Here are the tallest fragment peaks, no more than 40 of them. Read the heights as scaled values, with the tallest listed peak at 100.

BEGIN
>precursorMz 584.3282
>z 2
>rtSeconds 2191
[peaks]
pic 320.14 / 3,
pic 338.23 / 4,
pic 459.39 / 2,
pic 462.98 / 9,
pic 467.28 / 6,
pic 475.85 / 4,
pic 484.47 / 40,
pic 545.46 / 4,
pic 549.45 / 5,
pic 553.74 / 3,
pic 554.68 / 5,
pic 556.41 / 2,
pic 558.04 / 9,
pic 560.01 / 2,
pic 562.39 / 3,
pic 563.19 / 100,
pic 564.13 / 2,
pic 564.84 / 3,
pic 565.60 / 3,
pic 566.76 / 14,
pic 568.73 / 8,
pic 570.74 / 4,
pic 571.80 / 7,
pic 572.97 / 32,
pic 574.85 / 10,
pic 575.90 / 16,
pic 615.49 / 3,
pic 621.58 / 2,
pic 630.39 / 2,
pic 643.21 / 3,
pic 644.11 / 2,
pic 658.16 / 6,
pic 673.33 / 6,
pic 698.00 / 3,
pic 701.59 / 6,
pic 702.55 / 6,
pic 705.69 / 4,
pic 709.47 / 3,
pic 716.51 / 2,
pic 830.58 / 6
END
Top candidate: SIHELEK(carb)IR
Estimated probability: 0.85
Other possibilities: something else (confidence 0.15)
PTMs: carbamylation on K7
Formula: C50H86N16O16
Matched intensity: 20%
From protein: Myosin-7 (Myh7, Q91Z83)
Residues whose order the peaks leave open: S1-I2, L5-E6, K7-R9
Assigned peaks: 484.47 (y7(2+)), 701.59 (y5), 830.58 (y6), 467.28 (b4), 338.23 (b3), 709.47 (b6), 562.39 (b5-H2O), 459.39 (y3)

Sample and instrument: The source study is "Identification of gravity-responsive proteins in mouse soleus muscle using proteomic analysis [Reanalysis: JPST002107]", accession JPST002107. Species: Mus musculus. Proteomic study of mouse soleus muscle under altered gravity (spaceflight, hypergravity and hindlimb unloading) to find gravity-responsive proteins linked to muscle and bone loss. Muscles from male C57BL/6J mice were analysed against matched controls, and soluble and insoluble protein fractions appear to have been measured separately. Conditions of this sample: strain: C57BL/6J; material: soleus muscle; treatment: hindlimb unloading. Digestion enzyme: trypsin. Source instrument: LTQ Orbitrap Elite. Fragment m/z values are accurate only to about 0.5.